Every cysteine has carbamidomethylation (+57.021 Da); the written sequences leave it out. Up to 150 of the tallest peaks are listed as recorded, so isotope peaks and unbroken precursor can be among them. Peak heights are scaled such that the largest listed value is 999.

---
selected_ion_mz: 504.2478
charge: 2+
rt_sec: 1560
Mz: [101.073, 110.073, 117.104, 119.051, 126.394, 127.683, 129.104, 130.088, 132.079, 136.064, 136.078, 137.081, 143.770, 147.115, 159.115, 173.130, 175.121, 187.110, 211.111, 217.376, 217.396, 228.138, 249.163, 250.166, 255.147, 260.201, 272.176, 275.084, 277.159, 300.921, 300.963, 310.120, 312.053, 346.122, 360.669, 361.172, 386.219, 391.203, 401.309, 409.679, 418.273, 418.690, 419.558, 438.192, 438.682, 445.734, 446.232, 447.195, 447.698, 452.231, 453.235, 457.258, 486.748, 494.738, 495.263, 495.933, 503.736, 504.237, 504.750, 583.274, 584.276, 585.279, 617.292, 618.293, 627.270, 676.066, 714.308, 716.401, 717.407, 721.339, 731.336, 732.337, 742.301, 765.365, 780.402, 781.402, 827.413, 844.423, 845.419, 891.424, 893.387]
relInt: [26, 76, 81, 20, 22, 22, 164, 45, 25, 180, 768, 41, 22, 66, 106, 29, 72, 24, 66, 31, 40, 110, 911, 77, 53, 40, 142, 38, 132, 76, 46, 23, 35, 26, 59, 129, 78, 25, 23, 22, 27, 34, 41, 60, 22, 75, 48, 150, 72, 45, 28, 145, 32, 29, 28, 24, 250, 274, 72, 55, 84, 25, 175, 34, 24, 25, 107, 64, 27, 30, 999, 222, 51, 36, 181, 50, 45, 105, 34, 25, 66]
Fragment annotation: 136.078 immonium Y, 137.081 immonium Y M+1, 175.121 y1+, 228.138 int. IN, 249.163 a2+, 250.166 a2+ M+1, 255.147 y2-NH3+, 272.176 y2+, 275.084 int. NC, 277.159 b2+, 346.122 int. NCA, 386.219 y3+, 391.203 b3+, 457.258 y4+, 617.292 y5+, 618.293 y5+ M+1, 714.308 y6-NH3+, 731.336 y6+, 732.337 y6+ M+1, 844.423 y7+, 845.419 y7+ M+1
Proposed peptide: YINCANPR
Estimated confidence: secure
Monoisotopic mass: 1006.4654 Da | Precursor mass error: +15.5 ppm | Matched intensity: 54% | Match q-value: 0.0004 | Protein: tRNA uridine(34) hydroxylase (ybfQ, A0A1D2JTH6) | Neutral mass: 1006.481 Da

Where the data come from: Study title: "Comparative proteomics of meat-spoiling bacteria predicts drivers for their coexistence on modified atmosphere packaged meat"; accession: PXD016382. The proteins underwent trypsin digestion. MS2 spectra: HCD, acquired on Q Exactive HF-X.